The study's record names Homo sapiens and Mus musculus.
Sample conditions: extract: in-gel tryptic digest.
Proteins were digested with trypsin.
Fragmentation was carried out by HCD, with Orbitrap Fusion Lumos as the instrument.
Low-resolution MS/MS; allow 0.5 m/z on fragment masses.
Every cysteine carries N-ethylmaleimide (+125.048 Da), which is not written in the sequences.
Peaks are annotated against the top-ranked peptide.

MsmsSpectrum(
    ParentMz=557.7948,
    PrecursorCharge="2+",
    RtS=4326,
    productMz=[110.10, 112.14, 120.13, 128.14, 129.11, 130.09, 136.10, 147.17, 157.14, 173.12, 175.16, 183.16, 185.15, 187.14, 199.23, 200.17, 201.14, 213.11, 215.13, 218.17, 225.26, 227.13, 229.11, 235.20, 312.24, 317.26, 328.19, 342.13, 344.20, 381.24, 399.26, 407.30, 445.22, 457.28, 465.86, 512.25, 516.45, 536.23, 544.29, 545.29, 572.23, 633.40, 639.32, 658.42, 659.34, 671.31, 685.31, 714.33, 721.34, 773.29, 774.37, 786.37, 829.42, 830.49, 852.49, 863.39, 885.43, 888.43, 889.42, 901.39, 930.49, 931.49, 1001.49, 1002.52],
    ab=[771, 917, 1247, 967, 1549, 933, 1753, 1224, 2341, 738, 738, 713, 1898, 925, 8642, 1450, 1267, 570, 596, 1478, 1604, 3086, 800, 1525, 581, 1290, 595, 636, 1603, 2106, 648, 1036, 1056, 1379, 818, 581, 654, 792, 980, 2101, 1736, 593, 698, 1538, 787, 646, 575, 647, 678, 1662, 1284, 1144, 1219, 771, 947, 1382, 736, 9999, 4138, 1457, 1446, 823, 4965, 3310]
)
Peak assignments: 147.17: y1 +K; 218.17: y2 +A; 317.26: y3 +V; 545.29: y4 +C; 658.42: y5 +I; 773.29: y6 +D; 888.43: y7 +D; 1001.49: y8 +L; 227.13: b2 +IL; 342.13: b3 +D; 457.28: b4 +D; 129.11: y1-H2O; 199.23: a2; 659.34: y5 M+1; 889.42: y7 M+1; 1002.52: y8 M+1
ID: ILDDICVAK, 99%
Chemical formula: C49H83N11O16S
Precursor mass error: +0.9 ppm
Bond coverage: 8 of 8
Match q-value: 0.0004
Observed mass: 1113.575 Da